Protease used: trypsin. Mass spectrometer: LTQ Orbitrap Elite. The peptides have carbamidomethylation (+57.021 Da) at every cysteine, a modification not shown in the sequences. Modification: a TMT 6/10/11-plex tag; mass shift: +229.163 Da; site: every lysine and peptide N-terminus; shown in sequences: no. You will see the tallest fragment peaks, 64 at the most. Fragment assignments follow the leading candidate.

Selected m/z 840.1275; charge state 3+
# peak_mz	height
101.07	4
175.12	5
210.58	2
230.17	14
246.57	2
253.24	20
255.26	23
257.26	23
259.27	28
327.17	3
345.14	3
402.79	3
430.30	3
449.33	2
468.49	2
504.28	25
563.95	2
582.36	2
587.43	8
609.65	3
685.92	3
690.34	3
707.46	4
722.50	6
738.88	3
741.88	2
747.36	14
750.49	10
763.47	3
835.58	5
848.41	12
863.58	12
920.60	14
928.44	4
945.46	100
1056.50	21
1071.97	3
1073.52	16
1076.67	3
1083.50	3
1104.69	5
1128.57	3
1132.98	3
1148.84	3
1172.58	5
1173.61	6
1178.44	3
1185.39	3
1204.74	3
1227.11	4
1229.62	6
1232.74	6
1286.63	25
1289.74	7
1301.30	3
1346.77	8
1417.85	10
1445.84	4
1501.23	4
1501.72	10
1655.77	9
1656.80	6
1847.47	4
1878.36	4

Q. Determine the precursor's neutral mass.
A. First m/z − 1.00728, then × 3: 2517.361 Da.

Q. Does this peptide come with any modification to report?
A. No, none to report.

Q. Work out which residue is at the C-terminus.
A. R, arginine.

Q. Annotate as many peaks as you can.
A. [(175.12, "y1"), (504.28, "y4"), (690.34, "y6"), (747.36, "y7"), (848.41, "y8"), (945.46, "y9"), (1073.52, "y10"), (1172.58, "y11"), (1229.62, "y12"), (1286.63, "y13"), (1501.72, "y15"), (1655.77, "y17"), (587.43, "b1"), (750.49, "b2"), (863.58, "b3"), (920.60, "b4"), (1104.69, "b6"), (1232.74, "b7"), (1346.77, "b9"), (1445.84, "b10"), (928.44, "y9-17"), (1056.50, "y10-17"), (722.50, "a2"), (835.58, "a3"), (1417.85, "a10"), (327.17, "internal QPT"), (345.14, "internal TGAD"), (101.07, "Q immonium"), (230.17, "tag ion")]

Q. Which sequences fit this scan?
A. KYLGPSQGGVQPTGADTVER - 0.99

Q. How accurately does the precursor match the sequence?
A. We calculate m/z 840.1270, so the error is +0.5 ppm.

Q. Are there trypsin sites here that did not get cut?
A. Missed sites: 1, after K1.

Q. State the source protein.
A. General vesicular transport factor p115 (MGAL_10B080518, A0A8B6BYG9), residues 6 to 25.